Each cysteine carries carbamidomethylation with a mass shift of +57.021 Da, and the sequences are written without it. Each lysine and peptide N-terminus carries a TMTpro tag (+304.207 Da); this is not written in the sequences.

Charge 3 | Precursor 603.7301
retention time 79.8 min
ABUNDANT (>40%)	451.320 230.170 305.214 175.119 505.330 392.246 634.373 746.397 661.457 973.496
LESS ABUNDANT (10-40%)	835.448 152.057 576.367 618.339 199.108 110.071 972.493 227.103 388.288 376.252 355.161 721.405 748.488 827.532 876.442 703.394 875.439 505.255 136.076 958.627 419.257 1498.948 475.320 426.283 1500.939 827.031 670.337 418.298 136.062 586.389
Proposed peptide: NKPLSPIK [confident]
Modifications: only the fixed ones
Theoretical neutral mass: 1808.1705 Da
Precursor mass error: -1.1 ppm
Share of listed intensity explained: 22%
Backbone bonds with an ion: 5 of 7
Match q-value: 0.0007
From protein: Replication factor C subunit 1 (RFC1, P35251)
Measured neutral mass: 1808.168 Da
Order not shown by the fragments: P3-L4, P6-I7
Fragment matches:
* 451.320 = y1
* 661.457 = y3
* 748.488 = y4
* 958.627 = y6
* 419.257 = b1
* 426.283 = b2(2+)
* 305.214 = cleaved tag
Probably mixed in: SLESNPEQLQAMR (3+, m/z 602.98): y1 175.119, y4 505.255, b2 505.330, y5 618.339, b3 634.373, b4 721.405, y6 746.397, b5 835.448, y7 875.439, y8 972.493

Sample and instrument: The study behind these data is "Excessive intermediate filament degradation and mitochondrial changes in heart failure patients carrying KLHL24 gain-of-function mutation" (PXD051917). Sample source (organism): Homo sapiens. For digestion, trypsin was used. For these measurements the instrument was Orbitrap Exploris 480 and fragmentation was done by HCD.